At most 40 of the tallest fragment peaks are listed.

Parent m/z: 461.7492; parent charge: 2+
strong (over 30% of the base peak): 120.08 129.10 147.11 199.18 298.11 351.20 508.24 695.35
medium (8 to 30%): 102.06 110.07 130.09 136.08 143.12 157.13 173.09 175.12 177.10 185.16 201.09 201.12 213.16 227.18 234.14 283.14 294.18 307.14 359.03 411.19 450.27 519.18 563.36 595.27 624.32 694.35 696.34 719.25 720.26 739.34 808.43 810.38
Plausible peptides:
1. ILTSPLC(triox)K (prob. 90%)
Modifications: trioxidation on C7 | Chemical formula: C39H71N9O14S | Calculated mass: 921.4841 Da | Matched intensity: 47% | Bond coverage: 6 of 7 | From protein: Uteroglobin (Scgb1a1, Q06318) | Organism: Mus musculus | Stretches of unproven order: none
Ion assignments:
129.10: y1-18
130.09: y1-17
147.11: y1
199.18: a2
227.18: b2
298.11: y2
411.19: y3
508.24: y4
595.27: y5

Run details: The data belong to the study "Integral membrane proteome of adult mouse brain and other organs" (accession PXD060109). The sample derives from Mus musculus. The proteins were cleaved with trypsin.